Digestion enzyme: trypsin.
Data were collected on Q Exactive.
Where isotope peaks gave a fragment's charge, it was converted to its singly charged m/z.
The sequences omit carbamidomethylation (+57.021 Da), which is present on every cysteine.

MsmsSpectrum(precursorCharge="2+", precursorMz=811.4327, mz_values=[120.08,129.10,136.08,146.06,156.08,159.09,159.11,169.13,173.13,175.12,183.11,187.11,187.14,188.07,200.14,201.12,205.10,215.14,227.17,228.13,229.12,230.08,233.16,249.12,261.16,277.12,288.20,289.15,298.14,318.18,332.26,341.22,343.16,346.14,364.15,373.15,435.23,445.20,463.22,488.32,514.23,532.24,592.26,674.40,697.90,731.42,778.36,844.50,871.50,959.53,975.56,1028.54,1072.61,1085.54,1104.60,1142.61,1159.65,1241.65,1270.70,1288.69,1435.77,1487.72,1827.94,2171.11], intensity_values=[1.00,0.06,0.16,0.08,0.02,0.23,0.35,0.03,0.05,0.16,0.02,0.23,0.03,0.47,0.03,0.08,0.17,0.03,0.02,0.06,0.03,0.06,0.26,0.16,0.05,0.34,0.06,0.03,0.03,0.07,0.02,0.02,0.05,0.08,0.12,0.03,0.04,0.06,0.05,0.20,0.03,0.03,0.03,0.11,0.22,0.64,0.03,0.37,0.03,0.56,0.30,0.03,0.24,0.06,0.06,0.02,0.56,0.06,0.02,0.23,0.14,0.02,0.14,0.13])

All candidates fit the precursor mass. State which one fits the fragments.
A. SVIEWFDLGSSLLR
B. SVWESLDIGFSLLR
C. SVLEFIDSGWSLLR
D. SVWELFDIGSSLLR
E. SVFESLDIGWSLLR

Option E. Matching b and y ions: 5 for A, 5 for B, 7 for C, 5 for D and 13 for E.

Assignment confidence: 0.99
Matched peaks: 120.08: Imm-F, 159.09: Imm-W, 159.11: a2, 173.13: internal-SL-CO, 175.12: y1, 183.11: internal-SL-H2O, 187.11: b2, 201.12: internal-SL, 227.17: internal-LL, 229.12: internal-LD, 249.12: internal-FE-CO, 277.12: internal-FE, 288.20: y2, 346.14: internal-FES-H2O, 364.15: internal-FES, 435.23: a4, 463.22: b4, 488.32: y4, 532.24: b5-H2O, 674.40: y5, 731.42: y6, 778.36: b7, 844.50: y7, 959.53: y8, 1072.61: y9, 1159.65: y10, 1288.69: y11